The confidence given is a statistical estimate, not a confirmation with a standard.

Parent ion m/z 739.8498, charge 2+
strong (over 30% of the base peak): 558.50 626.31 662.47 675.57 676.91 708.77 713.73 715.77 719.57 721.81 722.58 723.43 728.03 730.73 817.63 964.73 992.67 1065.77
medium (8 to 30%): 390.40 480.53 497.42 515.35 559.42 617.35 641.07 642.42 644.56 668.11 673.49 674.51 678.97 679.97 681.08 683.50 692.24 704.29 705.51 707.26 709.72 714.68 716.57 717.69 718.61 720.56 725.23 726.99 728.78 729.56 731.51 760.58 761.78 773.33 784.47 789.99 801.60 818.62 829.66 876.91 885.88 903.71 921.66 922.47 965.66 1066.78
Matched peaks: 390.40 -> y3, 558.50 -> y5, 673.49 -> y6, 760.58 -> y7, 817.63 -> y8, 964.73 -> y9, 1065.77 -> y10, 675.57 -> y13++, 515.35 -> b5, 662.47 -> b6, 719.57 -> b7, 921.66 -> b9, 497.42 -> b5-H2O, 644.56 -> b6-H2O, 730.73 -> prec-H2O++, 559.42 -> y5 isotope, 720.56 -> b7 isotope, 818.62 -> y8 isotope, 922.47 -> b9 isotope, 965.66 -> y9 isotope, 1066.78 -> y10 isotope
Putative peptide: EVGQTFGSDPASQR
ID confidence: 0.99
Chemical formula: C61H95N19O24; Intensity explained: 40%; Bond coverage: 8 of 13; Observed mass: 1477.685 Da; Order not shown by the fragments: V2-Q4, P10-A11, S12-R14

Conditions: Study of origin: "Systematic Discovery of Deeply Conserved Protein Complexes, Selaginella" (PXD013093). The sample originates from Selaginella moellendorffii. The sample: run type: fraction series; material: green tissue; extract: native protein extract, size exclusion chromatography; fraction: SEC fraction 26. enzyme=trypsin. Data were collected on Orbitrap Fusion Lumos. MS2 resolution: low (0.5 m/z tolerance).